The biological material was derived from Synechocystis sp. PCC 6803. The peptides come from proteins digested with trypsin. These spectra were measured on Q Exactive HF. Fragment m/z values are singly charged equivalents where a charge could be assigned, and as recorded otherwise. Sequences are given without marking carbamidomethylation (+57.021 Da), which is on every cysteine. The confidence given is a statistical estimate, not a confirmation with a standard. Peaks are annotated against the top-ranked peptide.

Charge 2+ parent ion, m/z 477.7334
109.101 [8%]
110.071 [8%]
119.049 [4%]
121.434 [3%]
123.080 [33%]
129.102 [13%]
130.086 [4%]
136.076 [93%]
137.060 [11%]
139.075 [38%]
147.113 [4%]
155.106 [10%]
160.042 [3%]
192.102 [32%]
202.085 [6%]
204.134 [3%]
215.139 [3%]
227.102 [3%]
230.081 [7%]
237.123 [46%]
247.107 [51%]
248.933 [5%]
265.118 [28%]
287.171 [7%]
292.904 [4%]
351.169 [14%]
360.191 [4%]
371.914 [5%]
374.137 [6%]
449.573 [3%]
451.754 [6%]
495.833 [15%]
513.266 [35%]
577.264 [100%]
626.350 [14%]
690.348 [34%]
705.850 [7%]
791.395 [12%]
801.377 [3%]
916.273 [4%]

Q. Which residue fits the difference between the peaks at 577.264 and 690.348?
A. The residue matching the gap of 113.084 is leucine or isoleucine (L/I), residue mass 113.084.

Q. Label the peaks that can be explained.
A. [(147.11, "y1"), (204.13, "y2"), (351.17, "y3"), (577.26, "y5"), (690.35, "y6"), (791.40, "y7"), (265.12, "b2"), (129.10, "y1-H2O"), (130.09, "y1-NH3"), (287.17, "y3-CH4SO"), (513.27, "y5-CH4SO"), (626.35, "y6-CH4SO"), (247.11, "b2-H2O"), (360.19, "b3-H2O"), (237.12, "a2"), (215.14, "int(TL)"), (227.10, "int(PE)"), (374.14, "int(PEM(ox))"), (136.08, "imm Y")]

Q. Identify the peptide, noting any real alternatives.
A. YTLPEM(ox)GK
Match probability: 99%

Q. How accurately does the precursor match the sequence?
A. Using the theoretical m/z of 477.7337, one obtains an error of -0.6 ppm.

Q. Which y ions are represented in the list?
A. y1, y2, y3, y5, y6 and y7.